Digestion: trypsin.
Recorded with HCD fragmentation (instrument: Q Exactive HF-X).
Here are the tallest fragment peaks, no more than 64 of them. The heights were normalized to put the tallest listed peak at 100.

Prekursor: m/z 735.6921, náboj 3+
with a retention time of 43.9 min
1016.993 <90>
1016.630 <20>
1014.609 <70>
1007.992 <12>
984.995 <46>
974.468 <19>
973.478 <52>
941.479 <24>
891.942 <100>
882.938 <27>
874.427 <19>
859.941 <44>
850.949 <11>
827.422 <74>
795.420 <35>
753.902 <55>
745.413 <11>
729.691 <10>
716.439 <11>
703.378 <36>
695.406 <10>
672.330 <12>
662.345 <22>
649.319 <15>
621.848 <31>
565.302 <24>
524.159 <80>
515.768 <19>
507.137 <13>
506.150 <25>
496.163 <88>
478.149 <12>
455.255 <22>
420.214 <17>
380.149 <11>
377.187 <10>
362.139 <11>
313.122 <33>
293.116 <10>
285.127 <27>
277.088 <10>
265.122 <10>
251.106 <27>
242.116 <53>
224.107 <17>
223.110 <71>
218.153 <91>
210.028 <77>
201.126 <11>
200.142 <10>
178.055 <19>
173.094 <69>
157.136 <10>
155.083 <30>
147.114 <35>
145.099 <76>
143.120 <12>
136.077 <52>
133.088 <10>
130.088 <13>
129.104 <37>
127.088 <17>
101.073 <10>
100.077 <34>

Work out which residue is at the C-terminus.
Lysine, written K.

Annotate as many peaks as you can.
ion	m/z
y1	147.114
y2	218.153
y4	420.214
y6	662.345
y8	874.427
y9(2+)	515.768
y10(2+)	565.302
y11(2+)	621.848
y12(2+)	703.378
y13(2+)	753.902
y14(2+)	827.422
y15(2+)	891.942
y16(2+)	973.478
y16(3+)	649.319
y17(2+)	1016.993
b2	173.094
y1-H2O	129.104
y1-NH3	130.088
y2-H2O	200.142
y2-NH3	201.126
y14-CH4SO(2+)	795.420
y15-CH4SO(2+)	859.941
y15-H2O(2+)	882.938
y16-CH4SO(2+)	941.479
y17-CH4SO(2+)	984.995
y17-H2O(2+)	1007.992
b2-H2O	155.083
b3-H2O	242.116
a2	145.099
p-H2O(3+)	729.691
SY-CO internal	223.110
SY internal	251.106
TY internal	265.122
EM[Oxidation] internal	277.088
YE internal	293.116
SYE-H2O internal	362.139
SYE internal	380.149
imm(Y)	136.077

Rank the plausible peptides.
1. ATSYEM[Oxidation]TYIVRPDLESDAK - 99%